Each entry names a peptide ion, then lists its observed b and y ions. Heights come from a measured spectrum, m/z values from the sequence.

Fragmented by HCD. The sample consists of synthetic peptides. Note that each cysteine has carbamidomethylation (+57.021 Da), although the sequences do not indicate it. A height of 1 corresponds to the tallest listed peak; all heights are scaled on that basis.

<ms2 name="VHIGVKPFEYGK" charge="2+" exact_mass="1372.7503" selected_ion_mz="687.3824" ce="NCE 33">
<mz_array>147.113 204.134 237.135 350.219 367.198 407.240 496.240 506.309 569.319 634.404 637.848 643.309 740.361 868.456 967.525 1007.567 1024.546 1137.630 1170.631</mz_array>
<intensity_array>0.22 0.23 1.00 0.32 0.18 0.09 0.03 0.08 0.10 0.02 0.30 0.02 0.54 0.14 0.04 0.08 0.46 0.44 0.03</intensity_array>
<assignment>"y1" "y2" "b2" "b3" "y3" "b4" "y4" "b5" "y10 2+" "b6" "y11 2+" "y5" "y6" "y7" "y8" "b9" "y9" "y10" "b10"</assignment>
</ms2>

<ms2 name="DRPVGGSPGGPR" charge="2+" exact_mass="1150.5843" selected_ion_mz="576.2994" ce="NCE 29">
<mz_array>175.119 272.135 272.172 440.735 468.257 483.267 518.786 570.299 582.299 627.321 669.331 684.342 783.411 823.406 880.464 977.480</mz_array>
<intensity_array>0.01 0.15 0.01 0.08 0.01 0.01 1.00 0.01 0.01 0.01 0.03 0.06 0.01 0.02 0.30 0.01</intensity_array>
<assignment>"y1" "b2" "y2" "y10 2+" "b4" "y5" "y11 2+" "y6" "b6" "y7" "b7" "y8" "y9" "b9" "y10" "b11"</assignment>
</ms2>

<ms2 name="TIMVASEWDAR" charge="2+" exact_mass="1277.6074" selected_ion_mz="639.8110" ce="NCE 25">
<mz_array>175.119 215.139 246.156 346.180 361.183 417.691 445.248 467.225 516.285 532.745 547.262 603.317 676.305 732.360 763.337 834.374 918.439 933.442 1064.483</mz_array>
<intensity_array>0.04 0.69 0.14 0.46 0.05 0.01 0.16 0.01 0.06 0.20 0.14 0.01 0.13 0.01 0.52 1.00 0.01 0.54 0.91</intensity_array>
<assignment>"y1" "b2" "y2" "b3" "y3" "y7 2+" "b4" "y8 2+" "b5" "y9 2+" "y4" "b6" "y5" "b7" "y6" "y7" "b8" "y8" "y9"</assignment>
</ms2>

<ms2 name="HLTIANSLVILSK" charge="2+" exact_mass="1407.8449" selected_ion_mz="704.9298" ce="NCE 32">
<mz_array>147.113 234.145 251.150 347.229 352.198 369.201 425.743 460.313 465.282 475.277 531.819 536.319 559.381 650.362 672.465 737.394 759.497 850.478 873.540 944.578 949.547 1057.662 1062.631 1158.709 1175.715 1262.747 1271.793</mz_array>
<intensity_array>0.08 0.28 1.00 0.21 0.13 0.04 0.09 0.18 0.05 0.12 0.04 0.05 0.07 0.04 0.03 0.08 0.04 0.16 0.07 0.16 0.31 0.11 0.14 0.53 0.04 0.01 0.11</intensity_array>
<assignment>"y1" "y2" "b2" "y3" "b3" "b7 2+" "b8 2+" "y4" "b4" "b9 2+" "b10 2+" "b5" "y5" "b6" "y6" "b7" "y7" "b8" "y8" "y9" "b9" "y10" "b10" "y11" "b11" "b12" "y12"</assignment>
</ms2>

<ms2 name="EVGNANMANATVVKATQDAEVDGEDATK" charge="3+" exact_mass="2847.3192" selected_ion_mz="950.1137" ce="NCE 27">
<mz_array>147.113 229.118 248.160 319.198 400.183 434.225 471.220 620.289 735.316 789.368 834.384 838.902 888.437 938.960 963.427 972.420 974.479 1031.500 1034.464 1067.019 1132.539 1149.491 1189.561 1225.079 1310.611 1378.597 1449.634 1676.797</mz_array>
<intensity_array>0.10 0.28 0.11 0.17 0.11 0.13 0.19 0.51 0.36 0.46 0.37 0.37 0.30 0.27 0.29 0.10 0.38 0.92 0.28 1.00 0.74 0.30 0.76 0.42 0.53 0.26 0.29 0.10</intensity_array>
<assignment>"y1" "b2" "y2" "y3" "b4" "y4" "b5" "y6" "y7" "y15 2+" "y8" "y16 2+" "y17 2+" "y18 2+" "y9" "b10" "y19 2+" "y20 2+" "y10" "y21 2+" "y22 2+" "y11" "y23 2+" "y24 2+" "y26 2+" "y13" "y14" "y16"</assignment>
</ms2>

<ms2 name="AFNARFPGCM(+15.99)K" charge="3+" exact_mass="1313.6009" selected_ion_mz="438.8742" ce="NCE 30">
<mz_array>147.113 219.113 294.148 304.630 333.156 454.179 456.215 491.733 511.200 548.755 560.294 608.253 622.289 707.362 755.321 911.423</mz_array>
<intensity_array>0.14 0.19 0.10 0.04 0.02 0.02 0.06 0.22 0.08 1.00 0.07 0.15 0.25 0.03 0.04 0.04</intensity_array>
<assignment>"y1" "b2" "y2" "y5 2+" "b3" "y3" "y7 2+" "y8 2+" "y4" "y9 2+" "b5" "y5" "y10 2+" "b6" "y6" "y7"</assignment>
</ms2>

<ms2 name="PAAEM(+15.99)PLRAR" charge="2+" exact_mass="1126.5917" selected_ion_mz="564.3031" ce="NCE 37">
<mz_array>169.097 175.119 240.134 246.156 369.177 612.394</mz_array>
<intensity_array>1.00 0.61 0.74 0.10 0.45 0.34</intensity_array>
<assignment>"b2" "y1" "b3" "y2" "b4" "y5"</assignment>
</ms2>

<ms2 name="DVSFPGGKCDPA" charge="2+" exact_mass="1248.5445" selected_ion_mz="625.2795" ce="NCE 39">
<mz_array>187.108 215.103 302.135 401.182 462.165 590.260 647.282 704.303 801.356 948.424 1035.456 1063.451</mz_array>
<intensity_array>1.00 0.29 0.16 0.11 0.02 0.02 0.03 0.07 0.19 0.01 0.01 0.01</intensity_array>
<assignment>"y2" "b2" "y3" "y8 2+" "y4" "y5" "y6" "y7" "y8" "y9" "y10" "b10"</assignment>
</ms2>

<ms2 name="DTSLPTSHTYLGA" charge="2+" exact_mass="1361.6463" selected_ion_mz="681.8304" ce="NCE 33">
<mz_array>147.076 217.082 260.160 304.114 417.198 473.735 530.277 552.254 615.298 661.330 748.362 839.389 849.410 940.437 946.463 1059.547 1103.500 1146.579 1216.584</mz_array>
<intensity_array>0.89 1.00 0.31 0.66 0.09 0.26 0.01 0.02 0.04 0.13 0.08 0.09 0.06 0.10 0.92 0.06 0.14 0.04 0.03</intensity_array>
<assignment>"y2" "b2" "y3" "b3" "b4" "y9 2+" "y10 2+" "b10 2+" "b6" "y6" "y7" "b8" "y8" "b9" "y9" "y10" "b10" "y11" "b11"</assignment>
</ms2>

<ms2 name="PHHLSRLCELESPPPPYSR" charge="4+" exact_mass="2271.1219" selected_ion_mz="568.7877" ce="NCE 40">
<mz_array>175.119 235.119 262.151 310.164 358.690 372.178 377.522 407.216 425.214 522.267 565.780 619.320 622.322 634.324 686.843 716.373 730.359</mz_array>
<intensity_array>0.70 0.72 0.07 0.17 0.16 0.15 0.07 0.15 0.06 0.85 0.41 1.00 0.29 0.09 0.35 0.60 0.31</intensity_array>
<assignment>"y1" "b2" "y2" "y5 2+" "y6 2+" "b3" "b9 3+" "y7 2+" "y3" "y4" "b9 2+" "y5" "b10 2+" "y16 3+" "b11 2+" "y6" "b12 2+"</assignment>
</ms2>

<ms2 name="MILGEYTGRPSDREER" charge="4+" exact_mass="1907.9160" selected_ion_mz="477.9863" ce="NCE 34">
<mz_array>175.119 197.107 245.132 295.156 304.162 352.670 358.216 401.534 433.204 444.712 455.888 498.903 517.910 535.928 544.280 551.273 555.604 589.305 593.299 601.797 683.329 747.850 776.361 803.388 832.903</mz_array>
<intensity_array>0.08 0.01 0.08 0.09 0.06 0.01 0.01 0.01 0.01 0.03 0.08 0.05 0.35 0.01 0.01 0.01 1.00 0.02 0.16 0.02 0.04 0.02 0.13 0.01 0.02</intensity_array>
<assignment>"y1" "y4 3+" "b2" "y4 2+" "y2" "y5 2+" "b3" "y10 3+" "y3" "y7 2+" "y11 3+" "y12 3+" "y13 3+" "b14 3+" "b5" "y9 2+" "y14 3+" "y4" "y15 3+" "y10 2+" "y11 2+" "y12 2+" "y13 2+" "b14 2+" "y14 2+"</assignment>
</ms2>

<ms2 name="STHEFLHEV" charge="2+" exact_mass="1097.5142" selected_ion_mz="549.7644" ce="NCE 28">
<mz_array>118.086 189.087 247.129 326.146 384.188 426.704 455.188 455.725 491.225 497.272 506.248 602.257 644.340 715.341 773.383 852.400 910.442 981.442</mz_array>
<intensity_array>0.02 0.08 0.06 0.15 0.23 0.50 0.15 1.00 0.59 0.06 0.14 0.15 0.16 0.29 0.28 0.14 0.17 0.01</intensity_array>
<assignment>"y1" "b2" "y2" "b3" "y3" "b7 2+" "b4" "y7 2+" "b8 2+" "y4" "y8 2+" "b5" "y5" "b6" "y6" "b7" "y7" "b8"</assignment>
</ms2>